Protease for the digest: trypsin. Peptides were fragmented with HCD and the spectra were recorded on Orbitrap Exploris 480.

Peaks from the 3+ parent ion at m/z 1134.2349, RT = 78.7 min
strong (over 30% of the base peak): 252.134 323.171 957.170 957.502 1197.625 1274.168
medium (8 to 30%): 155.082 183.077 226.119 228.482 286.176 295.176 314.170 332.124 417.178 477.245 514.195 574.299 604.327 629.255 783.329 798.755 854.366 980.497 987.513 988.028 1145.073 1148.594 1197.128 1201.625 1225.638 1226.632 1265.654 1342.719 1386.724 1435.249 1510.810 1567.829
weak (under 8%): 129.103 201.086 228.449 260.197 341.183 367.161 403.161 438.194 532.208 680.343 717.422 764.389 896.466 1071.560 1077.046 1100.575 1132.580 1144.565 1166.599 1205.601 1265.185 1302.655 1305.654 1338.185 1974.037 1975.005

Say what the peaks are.
y(2) +IK = 260.20, y(5) +SQE = 604.33, y(6) +L = 717.42, y(10) = 1132.58, y(12) +PL = 1342.72, y(14) +PA = 1510.81, y(15) +G = 1567.83, y(19) = 1974.04, y(19)^2 = 987.51, y(21)^2 +PA = 1071.56, y(23)^2 +PG = 1148.59, y(24)^2 +P = 1197.13, y(25)^2 +G = 1225.64, y(26)^2 +P = 1274.17, y(28)^2 +GA = 1338.19, y(29)^2 +P = 1386.72, y(30)^2 +P = 1435.25, b(2) +[Acetyl]-SA = 201.09, b(3) +L = 314.17, b(4) +C = 417.18, b(5) +D = 532.21, b(6) +P = 629.26, b(8) +PG = 783.33, b(9) +A = 854.37, y(1)-18 = 129.10, y(8)-17 = 957.50, y(26)-17^2 = 1265.65, b(2)-18 = 183.08, b(5)-18 = 514.20, a(3) = 286.18, int PG = 155.08, int PGA = 226.12, int PPG = 252.13, int PPGA = 323.17, int LCD = 332.12, int APAT = 341.18, int DPPG = 367.16, int ALCD = 403.16, int PPGAPG = 477.25, y(24)^2 13C = 1197.63

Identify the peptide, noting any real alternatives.
[Acetyl]-SALCDPPGAPGPPGPAPATHGPAPLSAQELSQEIK - firm, 99%

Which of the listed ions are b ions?
b2, b3, b4, b5, b6, b8 and b9.

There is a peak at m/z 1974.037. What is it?
m/z 1974.037 is due to y(19), that is, the last 19 residues (PATHGPAPLSAQELSQEIK), charge 1+.